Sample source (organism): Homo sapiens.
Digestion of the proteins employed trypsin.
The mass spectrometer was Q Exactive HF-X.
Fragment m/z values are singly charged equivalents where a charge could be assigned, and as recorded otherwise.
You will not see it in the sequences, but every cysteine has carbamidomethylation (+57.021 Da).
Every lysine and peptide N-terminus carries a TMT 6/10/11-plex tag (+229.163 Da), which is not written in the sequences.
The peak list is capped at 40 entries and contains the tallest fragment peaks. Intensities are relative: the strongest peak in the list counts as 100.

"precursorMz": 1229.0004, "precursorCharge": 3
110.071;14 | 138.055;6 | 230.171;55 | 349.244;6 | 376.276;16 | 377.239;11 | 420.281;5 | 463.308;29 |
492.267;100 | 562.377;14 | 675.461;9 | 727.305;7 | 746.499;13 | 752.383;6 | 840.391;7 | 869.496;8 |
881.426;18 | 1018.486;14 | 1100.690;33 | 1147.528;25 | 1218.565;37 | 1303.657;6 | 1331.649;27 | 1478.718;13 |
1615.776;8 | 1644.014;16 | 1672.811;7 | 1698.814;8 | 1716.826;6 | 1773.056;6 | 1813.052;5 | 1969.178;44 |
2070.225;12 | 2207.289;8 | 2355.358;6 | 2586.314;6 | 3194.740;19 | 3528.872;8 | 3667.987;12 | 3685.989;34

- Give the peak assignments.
  376.28 y1 +K; 463.31 y2 +S; 562.38 y3 +V; 675.46 y4 +L; 746.50 y5 +A; 1100.69 y9; 1644.01 y12 +GKE; 1773.06 y13 +E; 1969.18 y15 +PV; 2070.23 y16 +T; 2207.29 y17 +H; 377.24 b1 +F; 492.27 b2 +D; 752.38 b4 +PY; 881.43 b5 +E; 1018.49 b6 +H; 1147.53 b7 +E; 1218.57 b8 +A; 1331.65 b9 +L; 1478.72 b10 +F; 1615.78 b11 +H; 1716.83 b12 +T; 1698.81 b12-H2O; 349.24 a1; 1303.66 a9; 727.31 internal PYEHEA; 869.50 internal PVEGKE; 110.07 imm H; 230.17 cleaved tag

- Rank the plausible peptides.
  1) FDPYEHEALFHTPVEGKEPGTVALVSK (confident)

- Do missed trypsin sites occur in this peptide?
  The chain stayed uncut after K17, which makes 1.

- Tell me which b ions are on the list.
  b1, b2, b4, b5, b6, b7, b8, b9, b10, b11 and b12.

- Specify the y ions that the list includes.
  y1, y2, y3, y4, y5, y9, y12, y13, y15, y16 and y17.